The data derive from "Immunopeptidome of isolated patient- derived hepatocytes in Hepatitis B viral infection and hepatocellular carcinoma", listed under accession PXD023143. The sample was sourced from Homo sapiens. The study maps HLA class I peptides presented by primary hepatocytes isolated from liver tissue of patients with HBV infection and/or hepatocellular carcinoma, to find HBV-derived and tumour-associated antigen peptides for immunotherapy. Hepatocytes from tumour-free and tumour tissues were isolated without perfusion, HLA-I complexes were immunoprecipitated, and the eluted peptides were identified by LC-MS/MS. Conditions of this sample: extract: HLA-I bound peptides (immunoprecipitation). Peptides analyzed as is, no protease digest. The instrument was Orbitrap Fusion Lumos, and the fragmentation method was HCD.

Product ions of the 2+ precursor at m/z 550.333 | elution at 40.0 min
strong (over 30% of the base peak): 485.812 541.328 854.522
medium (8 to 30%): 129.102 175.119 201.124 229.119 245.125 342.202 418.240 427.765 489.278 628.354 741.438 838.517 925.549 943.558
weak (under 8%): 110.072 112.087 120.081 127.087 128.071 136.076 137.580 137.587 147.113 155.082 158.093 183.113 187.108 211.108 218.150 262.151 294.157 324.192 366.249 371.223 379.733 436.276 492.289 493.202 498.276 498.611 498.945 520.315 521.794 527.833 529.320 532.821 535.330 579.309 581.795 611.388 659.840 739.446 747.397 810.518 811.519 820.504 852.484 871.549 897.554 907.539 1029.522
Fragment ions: imm(R-NH3) 112.087; y1-NH3 158.093; y1 175.119; internal-VS 187.108; a2 201.124; b2-H2O 211.108; b2 229.119; y2-NH3 245.125; y2 262.151; b3-H2O 324.192; b3 342.202; y7-NH3++ 371.223; y7++ 379.733; y4 418.240; y8-NH3++ 427.765; y8++ 436.276; y9++ 485.812; y5 489.278; prec-H2O++ 541.328; b5 611.388; y6-NH3 628.354; b7 739.446; y7-NH3 741.438; a8 810.518; b8-H2O 820.504; b8 838.517; y8-NH3 854.522; y8 871.549; a9 897.554; b9-H2O 907.539; b9 925.549
Peptide candidates: {"EVLLRAGVSR": 0.99}
Share of listed intensity explained: 78%
Backbone bonds with an ion: 8 of 9
Observed mass: 1098.651 Da
Order taken from the database: L4-R5